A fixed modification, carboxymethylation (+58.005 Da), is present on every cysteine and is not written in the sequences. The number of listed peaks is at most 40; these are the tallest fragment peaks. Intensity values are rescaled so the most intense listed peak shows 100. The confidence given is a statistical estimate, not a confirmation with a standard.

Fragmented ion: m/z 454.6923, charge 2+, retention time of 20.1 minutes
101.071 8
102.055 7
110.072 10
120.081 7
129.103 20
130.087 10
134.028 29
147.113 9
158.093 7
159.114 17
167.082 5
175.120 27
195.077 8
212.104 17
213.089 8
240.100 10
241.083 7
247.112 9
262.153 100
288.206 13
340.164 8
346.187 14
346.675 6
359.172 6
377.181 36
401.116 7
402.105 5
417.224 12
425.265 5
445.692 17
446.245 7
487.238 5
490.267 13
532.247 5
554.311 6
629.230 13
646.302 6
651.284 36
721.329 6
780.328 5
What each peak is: 101.071 -> a1; 102.055 -> imm(E); 158.093 -> y1-17; 175.120 -> y1; 240.100 -> b2-18; 241.083 -> b2-17; 262.153 -> y2; 359.172 -> y3-18; 377.181 -> y3; 401.116 -> b3-18; 402.105 -> b3-17; 445.692 -> precursor-18(2+); 490.267 -> y4; 629.230 -> b5-18; 651.284 -> y5; 780.328 -> y6
Interpretation: QECLDSR
Estimated confidence: 0.99
Mods: only the fixed ones
Theoretical neutral mass: 907.3705 Da
Cleavages seen: 6 of 6
Protein: Proteasome subunit alpha type-1 (Psma1, Q9R1P4)
Position in protein: 90-96
Precursor neutral mass: 907.370 Da
Looks chimeric with: TTHFVEGGDAGNR (3+, m/z 454.21): 340.164 -> b3; 346.187 -> y3; 417.224 -> y4; 487.238 -> b4

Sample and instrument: Sample organism: Mus musculus. Experimental condition: material: CD4+ T cells. Protein cleavage by trypsin. These spectra were measured on Orbitrap Fusion.